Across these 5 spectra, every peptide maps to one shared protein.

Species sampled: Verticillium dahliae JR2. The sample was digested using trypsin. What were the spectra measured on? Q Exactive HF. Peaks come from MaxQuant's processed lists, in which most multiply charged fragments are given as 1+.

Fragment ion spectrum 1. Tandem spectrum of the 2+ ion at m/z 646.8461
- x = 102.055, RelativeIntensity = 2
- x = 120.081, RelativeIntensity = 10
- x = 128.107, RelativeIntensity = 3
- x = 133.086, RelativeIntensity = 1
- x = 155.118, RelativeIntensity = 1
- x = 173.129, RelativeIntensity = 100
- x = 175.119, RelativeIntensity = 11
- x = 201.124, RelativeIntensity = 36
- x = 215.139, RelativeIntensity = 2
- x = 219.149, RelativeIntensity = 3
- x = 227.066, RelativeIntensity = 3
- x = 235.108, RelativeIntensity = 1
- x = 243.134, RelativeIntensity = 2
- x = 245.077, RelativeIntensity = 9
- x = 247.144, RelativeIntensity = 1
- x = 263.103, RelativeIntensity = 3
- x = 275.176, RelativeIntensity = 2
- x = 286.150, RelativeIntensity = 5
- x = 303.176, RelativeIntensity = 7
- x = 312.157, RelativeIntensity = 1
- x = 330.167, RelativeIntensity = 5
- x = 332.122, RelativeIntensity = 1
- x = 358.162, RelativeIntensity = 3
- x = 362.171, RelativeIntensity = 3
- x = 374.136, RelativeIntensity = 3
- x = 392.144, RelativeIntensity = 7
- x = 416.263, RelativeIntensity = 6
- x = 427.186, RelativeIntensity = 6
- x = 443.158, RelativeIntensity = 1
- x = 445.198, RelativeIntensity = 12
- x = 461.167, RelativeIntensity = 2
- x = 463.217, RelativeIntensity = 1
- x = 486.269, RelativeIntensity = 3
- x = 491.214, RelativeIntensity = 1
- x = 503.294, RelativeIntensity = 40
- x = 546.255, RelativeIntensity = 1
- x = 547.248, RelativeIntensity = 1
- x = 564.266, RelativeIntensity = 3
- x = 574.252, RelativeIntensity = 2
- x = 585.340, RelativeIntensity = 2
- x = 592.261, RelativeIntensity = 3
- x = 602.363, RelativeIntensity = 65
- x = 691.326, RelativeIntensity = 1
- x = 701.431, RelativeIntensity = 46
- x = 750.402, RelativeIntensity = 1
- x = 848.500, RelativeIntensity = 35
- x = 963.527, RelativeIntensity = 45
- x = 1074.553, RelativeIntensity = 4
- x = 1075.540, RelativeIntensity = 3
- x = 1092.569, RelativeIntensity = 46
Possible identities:
- SLEDFVVSLQR (confidence 99%)
What each peak is:
102.055	E immonium
120.081	F immonium
173.129	a2
175.119	y1
201.124	b2
215.139	LE-28 internal
219.149	FV-28 internal
227.066	ED-18 internal
235.108	DF-28 internal
243.134	LE internal
245.077	ED internal
247.144	FV internal
263.103	DF internal
286.150	y2-17
303.176	y2
312.157	b3-18
330.167	b3
358.162	LED internal
362.171	DFV internal
374.136	EDF-18 internal
392.144	EDF internal
416.263	y3
427.186	b4-18
445.198	b4
486.269	y4-17
491.214	EDFV internal
503.294	y4
564.266	a5
574.252	b5-18
585.340	y5-17
592.261	b5
602.363	y5
691.326	b6
701.431	y6
848.500	y7
963.527	y8
1074.553	y9-18
1075.540	y9-17
1092.569	y9

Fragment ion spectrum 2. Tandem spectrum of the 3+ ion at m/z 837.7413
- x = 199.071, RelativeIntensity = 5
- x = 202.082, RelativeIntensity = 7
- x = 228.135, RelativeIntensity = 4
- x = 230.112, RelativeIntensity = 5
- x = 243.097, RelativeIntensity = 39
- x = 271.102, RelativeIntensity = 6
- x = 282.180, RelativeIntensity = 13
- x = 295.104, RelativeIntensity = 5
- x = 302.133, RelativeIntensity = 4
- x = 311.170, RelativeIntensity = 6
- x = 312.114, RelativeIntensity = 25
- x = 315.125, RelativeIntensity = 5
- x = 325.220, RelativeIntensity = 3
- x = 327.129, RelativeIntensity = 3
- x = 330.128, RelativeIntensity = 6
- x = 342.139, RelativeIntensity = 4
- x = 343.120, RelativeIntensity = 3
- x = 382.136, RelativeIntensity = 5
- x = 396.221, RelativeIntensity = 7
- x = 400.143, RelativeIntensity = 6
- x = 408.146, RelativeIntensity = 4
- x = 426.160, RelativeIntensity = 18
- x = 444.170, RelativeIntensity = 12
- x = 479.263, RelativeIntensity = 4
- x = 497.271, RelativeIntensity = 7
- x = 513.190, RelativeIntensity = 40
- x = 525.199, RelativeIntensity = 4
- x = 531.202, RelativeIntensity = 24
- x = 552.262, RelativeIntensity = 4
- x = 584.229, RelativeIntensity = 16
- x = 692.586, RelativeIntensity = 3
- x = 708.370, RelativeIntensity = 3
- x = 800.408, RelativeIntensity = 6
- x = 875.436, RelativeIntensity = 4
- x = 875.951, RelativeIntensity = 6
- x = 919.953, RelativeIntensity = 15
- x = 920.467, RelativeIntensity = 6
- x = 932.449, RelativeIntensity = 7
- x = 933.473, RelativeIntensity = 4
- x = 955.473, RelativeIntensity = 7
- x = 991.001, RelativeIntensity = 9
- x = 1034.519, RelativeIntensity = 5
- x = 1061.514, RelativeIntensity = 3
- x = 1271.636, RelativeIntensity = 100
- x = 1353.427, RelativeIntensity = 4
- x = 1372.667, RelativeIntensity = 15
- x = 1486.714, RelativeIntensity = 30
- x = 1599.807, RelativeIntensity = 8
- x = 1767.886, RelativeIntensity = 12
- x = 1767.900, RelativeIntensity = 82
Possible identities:
- (+42.01)-AESNSAAAPALNTPIESHRFEEK (confidence 99%)
What each peak is:
202.082	SN internal
228.135	LN internal
230.112	SAA internal
243.097	b2
282.180	PAL internal
302.133	a3
311.170	AAAP internal
312.114	b3-18
330.128	b3
396.221	PALN internal
426.160	b4-18
444.170	b4
497.271	PALNT internal
513.190	b5-18
531.202	b5
552.262	y4
584.229	b6-18
708.370	y5
800.408	y13^2
875.436	y15-18^2
875.951	y15-17^2
932.449	y7
955.473	y17^2
991.001	y18^2
1034.519	y19^2
1061.514	y8
1271.636	y10
1372.667	y11
1486.714	y12
1599.807	y13
1767.900	y15

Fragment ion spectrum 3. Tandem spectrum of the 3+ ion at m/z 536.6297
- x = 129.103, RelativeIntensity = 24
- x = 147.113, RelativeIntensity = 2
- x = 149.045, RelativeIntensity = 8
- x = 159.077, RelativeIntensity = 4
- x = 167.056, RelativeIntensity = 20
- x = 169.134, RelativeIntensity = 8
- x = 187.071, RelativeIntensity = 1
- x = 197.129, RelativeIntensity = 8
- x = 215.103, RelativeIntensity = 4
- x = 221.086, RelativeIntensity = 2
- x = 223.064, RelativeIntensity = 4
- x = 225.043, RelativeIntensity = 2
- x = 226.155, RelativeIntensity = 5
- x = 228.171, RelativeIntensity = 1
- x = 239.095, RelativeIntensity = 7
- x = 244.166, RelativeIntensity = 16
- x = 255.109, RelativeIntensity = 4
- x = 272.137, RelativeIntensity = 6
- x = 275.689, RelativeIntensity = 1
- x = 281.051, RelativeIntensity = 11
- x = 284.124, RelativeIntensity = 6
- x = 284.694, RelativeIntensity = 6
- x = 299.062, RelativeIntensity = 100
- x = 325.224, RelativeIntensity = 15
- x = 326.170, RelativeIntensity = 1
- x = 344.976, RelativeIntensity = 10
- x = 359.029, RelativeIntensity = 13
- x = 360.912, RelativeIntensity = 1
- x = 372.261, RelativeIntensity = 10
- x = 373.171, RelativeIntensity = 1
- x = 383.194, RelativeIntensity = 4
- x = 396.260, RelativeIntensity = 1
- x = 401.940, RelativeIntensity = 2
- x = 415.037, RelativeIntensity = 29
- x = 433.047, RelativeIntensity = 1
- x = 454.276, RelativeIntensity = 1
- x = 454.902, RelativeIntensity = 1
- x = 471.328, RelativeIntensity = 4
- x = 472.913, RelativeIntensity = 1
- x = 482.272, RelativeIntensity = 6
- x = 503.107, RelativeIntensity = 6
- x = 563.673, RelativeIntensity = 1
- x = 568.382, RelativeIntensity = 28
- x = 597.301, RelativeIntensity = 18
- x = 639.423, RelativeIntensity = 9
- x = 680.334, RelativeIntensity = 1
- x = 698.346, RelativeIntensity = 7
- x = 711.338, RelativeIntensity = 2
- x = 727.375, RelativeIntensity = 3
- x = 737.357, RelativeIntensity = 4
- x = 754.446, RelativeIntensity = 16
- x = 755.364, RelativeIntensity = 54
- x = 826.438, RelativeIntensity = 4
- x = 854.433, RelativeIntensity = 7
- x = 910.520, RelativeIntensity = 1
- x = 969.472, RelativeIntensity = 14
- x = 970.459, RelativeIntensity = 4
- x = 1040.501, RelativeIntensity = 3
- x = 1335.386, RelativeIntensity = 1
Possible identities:
- DRPLDTGVDAPVKPK (confidence 99%)
What each peak is:
129.103	y1-18
147.113	y1
159.077	TG internal
169.134	PV-28 internal
187.071	DA internal
197.129	PV internal
215.103	VD internal
226.155	y2-18
228.171	VK internal
244.166	y2
255.109	b2-17
272.137	b2
284.124	DAP internal
284.694	y5^2
325.224	PVK internal
326.170	PLD internal
372.261	y3
373.171	DTGV internal
383.194	VDAP internal
396.260	APVK internal
454.276	a4
471.328	y4
482.272	b4
568.382	y5
597.301	b5
639.423	y6
680.334	b6-18
698.346	b6
727.375	a7
737.357	b7-18
754.446	y7
755.364	b7
826.438	a8
854.433	b8
969.472	b9
1040.501	b10

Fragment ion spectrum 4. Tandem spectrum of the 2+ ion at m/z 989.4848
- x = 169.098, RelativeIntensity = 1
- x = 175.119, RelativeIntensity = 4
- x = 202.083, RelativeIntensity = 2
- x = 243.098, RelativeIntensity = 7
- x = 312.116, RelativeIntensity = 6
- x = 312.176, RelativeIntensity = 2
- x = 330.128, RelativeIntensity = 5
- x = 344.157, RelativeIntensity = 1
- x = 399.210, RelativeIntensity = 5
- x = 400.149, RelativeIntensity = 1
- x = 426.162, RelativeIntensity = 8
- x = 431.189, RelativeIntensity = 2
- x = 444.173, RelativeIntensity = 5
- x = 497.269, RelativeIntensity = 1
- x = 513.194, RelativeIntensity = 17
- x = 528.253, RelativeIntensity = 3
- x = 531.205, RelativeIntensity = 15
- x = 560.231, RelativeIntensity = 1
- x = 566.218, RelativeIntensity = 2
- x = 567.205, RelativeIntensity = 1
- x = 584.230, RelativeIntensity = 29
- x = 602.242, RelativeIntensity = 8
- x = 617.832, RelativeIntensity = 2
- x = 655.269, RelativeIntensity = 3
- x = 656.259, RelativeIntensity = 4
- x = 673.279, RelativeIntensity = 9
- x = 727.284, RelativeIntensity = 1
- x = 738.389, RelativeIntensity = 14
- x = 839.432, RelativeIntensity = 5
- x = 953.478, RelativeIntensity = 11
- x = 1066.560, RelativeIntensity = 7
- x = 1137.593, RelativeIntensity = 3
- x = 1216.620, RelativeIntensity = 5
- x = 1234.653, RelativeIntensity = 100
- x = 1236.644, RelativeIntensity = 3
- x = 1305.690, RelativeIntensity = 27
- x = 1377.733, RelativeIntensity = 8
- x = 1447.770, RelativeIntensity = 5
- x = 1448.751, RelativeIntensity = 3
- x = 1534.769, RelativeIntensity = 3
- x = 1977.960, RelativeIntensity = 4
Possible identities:
- (+42.01)-AESNSAAAPALNTPIESHR (confidence 99%)
What each peak is:
169.098	AP internal
175.119	y1
202.083	SN internal
243.098	b2
312.116	b3-18
312.176	y2
330.128	b3
344.157	NSAA internal
399.210	y3
426.162	b4-18
444.173	b4
497.269	PALNT internal
513.194	b5-18
528.253	y4
531.205	b5
584.230	b6-18
602.242	b6
617.832	y11^2
655.269	b7-18
656.259	b7-17
673.279	b7
727.284	b8-17
738.389	y6
839.432	y7
953.478	y8
1066.560	y9
1137.593	y10
1234.653	y11
1305.690	y12
1447.770	y14
1977.960	precursor

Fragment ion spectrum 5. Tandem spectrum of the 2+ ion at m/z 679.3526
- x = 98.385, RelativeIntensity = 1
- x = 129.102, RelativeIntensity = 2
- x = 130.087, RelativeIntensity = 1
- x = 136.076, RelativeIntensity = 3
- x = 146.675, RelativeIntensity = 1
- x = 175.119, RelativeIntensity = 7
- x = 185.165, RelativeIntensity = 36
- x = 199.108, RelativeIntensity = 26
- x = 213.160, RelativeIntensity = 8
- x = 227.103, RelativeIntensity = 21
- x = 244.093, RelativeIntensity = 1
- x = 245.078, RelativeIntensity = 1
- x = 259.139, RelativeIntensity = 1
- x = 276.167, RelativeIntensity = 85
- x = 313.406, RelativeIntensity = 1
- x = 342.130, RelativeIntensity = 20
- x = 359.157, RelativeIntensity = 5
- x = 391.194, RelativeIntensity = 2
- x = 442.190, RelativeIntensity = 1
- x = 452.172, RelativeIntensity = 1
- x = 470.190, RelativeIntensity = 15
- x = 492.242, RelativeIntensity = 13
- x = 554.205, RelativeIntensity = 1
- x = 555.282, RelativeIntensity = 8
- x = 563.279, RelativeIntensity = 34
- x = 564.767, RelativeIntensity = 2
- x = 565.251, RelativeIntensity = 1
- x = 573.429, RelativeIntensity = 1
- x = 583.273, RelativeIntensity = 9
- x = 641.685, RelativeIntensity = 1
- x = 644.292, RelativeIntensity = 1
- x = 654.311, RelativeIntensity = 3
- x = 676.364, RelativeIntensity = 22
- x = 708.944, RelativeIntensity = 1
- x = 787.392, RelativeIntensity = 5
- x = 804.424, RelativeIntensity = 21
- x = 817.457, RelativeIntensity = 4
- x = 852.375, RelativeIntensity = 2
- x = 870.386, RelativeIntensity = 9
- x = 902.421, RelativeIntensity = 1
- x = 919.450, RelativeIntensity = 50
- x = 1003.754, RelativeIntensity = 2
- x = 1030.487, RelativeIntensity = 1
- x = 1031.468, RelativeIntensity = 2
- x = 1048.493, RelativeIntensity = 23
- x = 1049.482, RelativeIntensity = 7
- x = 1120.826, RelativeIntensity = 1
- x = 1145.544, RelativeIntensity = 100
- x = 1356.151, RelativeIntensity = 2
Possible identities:
- VIPEDQLATDTR (confidence 99%)
What each peak is:
175.119	y1
185.165	a2
199.108	PE-28 internal
213.160	b2
227.103	PE internal
244.093	DQ internal
245.078	ED internal
259.139	y2-17
276.167	y2
342.130	PED internal
391.194	y3
470.190	PEDQ internal
492.242	y4
563.279	y5
564.767	y10-17^2
583.273	PEDQL internal
654.311	PEDQLA internal
676.364	y6
787.392	y7-17
804.424	y7
902.421	y8-17
919.450	y8
1030.487	y9-18
1031.468	y9-17
1048.493	y9
1145.544	y10

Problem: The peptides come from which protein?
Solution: Plasma membrane ATPase (BJF96_g5017, A0A2J8C3N6).

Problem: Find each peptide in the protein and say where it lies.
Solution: AESNSAAAPALNTPIESHR (2-20), AESNSAAAPALNTPIESHRFEEK (2-24), DRPLDTGVDAPVKPK (25-39), VIPEDQLATDTR (79-90), SLEDFVVSLQR (906-916).

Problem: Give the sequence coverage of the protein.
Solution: Sequence coverage is 7% (61 of 925 residues).